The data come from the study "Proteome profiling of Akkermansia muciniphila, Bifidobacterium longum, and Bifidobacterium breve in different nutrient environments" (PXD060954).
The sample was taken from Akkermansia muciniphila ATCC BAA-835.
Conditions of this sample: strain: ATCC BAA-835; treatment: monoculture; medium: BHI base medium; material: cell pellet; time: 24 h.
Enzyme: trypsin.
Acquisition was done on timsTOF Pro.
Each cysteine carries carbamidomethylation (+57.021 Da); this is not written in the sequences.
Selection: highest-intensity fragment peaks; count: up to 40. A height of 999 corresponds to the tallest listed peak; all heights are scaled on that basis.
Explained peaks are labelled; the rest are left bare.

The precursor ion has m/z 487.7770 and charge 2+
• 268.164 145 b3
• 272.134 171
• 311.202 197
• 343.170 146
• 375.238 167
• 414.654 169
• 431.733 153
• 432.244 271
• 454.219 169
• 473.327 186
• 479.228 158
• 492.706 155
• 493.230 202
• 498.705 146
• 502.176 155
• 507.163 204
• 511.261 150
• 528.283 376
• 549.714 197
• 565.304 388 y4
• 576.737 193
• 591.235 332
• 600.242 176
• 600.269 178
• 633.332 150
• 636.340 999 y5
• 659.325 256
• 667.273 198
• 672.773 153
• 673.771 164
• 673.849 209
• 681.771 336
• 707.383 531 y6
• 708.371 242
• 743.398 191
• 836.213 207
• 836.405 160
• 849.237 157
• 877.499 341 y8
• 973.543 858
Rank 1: PGLAALNYR (highly likely, 90%)
Elemental formula: C44H71N13O12
Calculated monoisotopic mass: 973.5345 Da
Precursor mass error: +5.1 ppm
Backbone bonds with an ion: 4 of 8
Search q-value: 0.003
Organism: Akkermansia muciniphila
Measured neutral mass: 973.539 Da
Residues the ladder does not order: G2-L3, L6-R9